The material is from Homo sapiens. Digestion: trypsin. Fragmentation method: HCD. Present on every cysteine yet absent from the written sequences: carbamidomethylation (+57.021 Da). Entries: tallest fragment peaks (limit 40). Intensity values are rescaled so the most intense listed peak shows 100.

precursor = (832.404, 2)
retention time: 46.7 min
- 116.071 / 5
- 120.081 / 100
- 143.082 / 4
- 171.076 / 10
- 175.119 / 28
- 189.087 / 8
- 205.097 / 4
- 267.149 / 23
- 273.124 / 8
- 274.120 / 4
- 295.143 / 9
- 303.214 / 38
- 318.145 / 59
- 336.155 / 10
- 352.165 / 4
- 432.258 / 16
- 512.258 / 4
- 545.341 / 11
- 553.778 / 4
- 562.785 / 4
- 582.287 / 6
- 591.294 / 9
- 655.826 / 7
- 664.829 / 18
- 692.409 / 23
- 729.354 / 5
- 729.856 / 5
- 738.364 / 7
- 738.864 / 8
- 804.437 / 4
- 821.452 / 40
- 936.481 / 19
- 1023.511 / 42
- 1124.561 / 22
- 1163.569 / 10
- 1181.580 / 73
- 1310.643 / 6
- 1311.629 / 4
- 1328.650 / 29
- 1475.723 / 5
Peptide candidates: {"STFFGTSDEFIEKR": "99%"}
PTMs: none | Share of listed intensity explained: 96% | Source protein: Sorting nexin-11 (SNX11, Q9Y5W9) | Protein's organism: Homo sapiens | Measured neutral mass: 1662.793 Da
Peak annotations:
- Imm-F, 120.08
- y10, 1181.58
- b3-H2O, 318.15
- y8, 1023.51
- y6, 821.45
- y2, 303.21
- y11, 1328.65
- y1, 175.12
- y5, 692.41
- FF-CO internal, 267.15
- y9, 1124.56
- y7, 936.48
- y11++, 664.83
- y3, 432.26
- y4, 545.34
- b3, 336.16
- y10-H2O, 1163.57
- b2-H2O, 171.08
- FF internal, 295.14
- y10++, 591.29
- y12++ isotope, 738.86
- b2, 189.09
- y11-H2O++, 655.83
- y12++, 738.36
- y11-H2O, 1310.64
- y10-H2O++, 582.29
- y12, 1475.72
- y12-NH3++, 729.86
- y12-H2O++, 729.35
- y8++, 512.26
- FFG internal, 352.17
- y11-NH3, 1311.63
- y9-H2O++, 553.78
- FG internal, 205.10
- y9++, 562.79